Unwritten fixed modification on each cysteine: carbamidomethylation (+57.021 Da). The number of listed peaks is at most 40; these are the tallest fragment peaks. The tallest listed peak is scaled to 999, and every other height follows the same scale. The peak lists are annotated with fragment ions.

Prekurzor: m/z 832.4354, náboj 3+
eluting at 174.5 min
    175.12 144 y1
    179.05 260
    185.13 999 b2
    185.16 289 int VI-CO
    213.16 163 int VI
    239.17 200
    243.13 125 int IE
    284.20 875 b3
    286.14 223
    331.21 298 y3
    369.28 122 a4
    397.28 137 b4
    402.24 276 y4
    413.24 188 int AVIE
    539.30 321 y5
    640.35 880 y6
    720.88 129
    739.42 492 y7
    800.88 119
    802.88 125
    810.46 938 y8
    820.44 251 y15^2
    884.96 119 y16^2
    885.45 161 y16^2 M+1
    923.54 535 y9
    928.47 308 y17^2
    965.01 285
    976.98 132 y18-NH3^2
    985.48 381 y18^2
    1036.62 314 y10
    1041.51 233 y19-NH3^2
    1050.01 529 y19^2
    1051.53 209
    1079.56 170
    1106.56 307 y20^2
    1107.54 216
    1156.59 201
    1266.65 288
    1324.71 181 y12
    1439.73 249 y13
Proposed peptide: IAVIENSESLDCQLLAVTHAGVR [almost certain]
Molecular formula: C106H179N31O36S
Theoretical neutral mass: 2494.2850 Da
Intensity explained: 80%
Cleavages seen: 18 of 22
Protein: Nuclear pore complex protein Nup155 (NUP155, O75694)
Residues: 345-367
Order not fixed by the main ion series: I1-A2, S9-L10, C12-Q13, G21-V22

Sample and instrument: The sample is from Homo sapiens. Sample conditions: strain: K562; treatment: none (nuclear proteome); extract: nuclear extract, FASP digest; method: label-free, SAX fractionation; fraction: SAX pH 5. The peptide ions were fragmented by HCD.